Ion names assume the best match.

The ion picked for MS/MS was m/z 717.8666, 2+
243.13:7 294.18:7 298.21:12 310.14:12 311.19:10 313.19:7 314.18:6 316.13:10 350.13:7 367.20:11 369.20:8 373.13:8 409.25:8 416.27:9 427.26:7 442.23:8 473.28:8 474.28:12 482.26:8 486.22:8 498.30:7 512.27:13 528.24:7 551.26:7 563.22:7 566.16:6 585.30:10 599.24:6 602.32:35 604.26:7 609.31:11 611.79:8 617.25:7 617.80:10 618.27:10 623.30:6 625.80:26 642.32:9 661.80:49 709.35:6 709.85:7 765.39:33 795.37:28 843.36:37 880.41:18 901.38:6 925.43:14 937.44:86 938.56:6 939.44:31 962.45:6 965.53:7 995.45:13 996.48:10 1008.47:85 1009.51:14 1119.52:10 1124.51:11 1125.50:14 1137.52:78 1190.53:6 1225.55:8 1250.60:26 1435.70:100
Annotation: y3 416.27 | y4 473.28 | y5 602.32 | y6 765.39 | y7 880.41 | y8 937.44 | y9 1008.47 | y10 1137.52 | y11 1250.60 | y11++ 625.80 | b3 298.21 | b4 427.26 | b5 498.30 | b9 962.45 | y5-NH3 585.30 | y10-H2O 1119.52 | b4-H2O 409.25 | p-NH3++ 709.35 | int(LE) 243.13 | int(YEG) 350.13 | p-NH3++ 13C 709.85
Plausible peptides: {"ALLEAGDYEGLQR": "99%"}
Elemental formula: C62H99N17O22 | Monoisotopic mass: 1433.7151 Da | Backbone bonds with an ion: 9 of 12 | Precursor neutral mass: 1433.719 Da | Order taken from the database: A1-L2, L11-R13

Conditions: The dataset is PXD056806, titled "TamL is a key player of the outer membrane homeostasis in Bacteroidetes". The sample was taken from Flavobacterium johnsoniae. The study asks what the TamA-like lipoprotein TamL does in the Bacteroidota Flavobacterium johnsoniae, using an IPTG-controlled TamL depletion strain. Cells were grown with IPTG (TamL expressed) or without it (TamL depleted), and outer membrane fractions and outer membrane vesicles were compared by label-free proteomics, with lipidomics and pull-downs as further analyses. The sample: medium: CYE medium. The digesting enzyme was trypsin. Measurements were performed with timsTOF Pro as the instrument.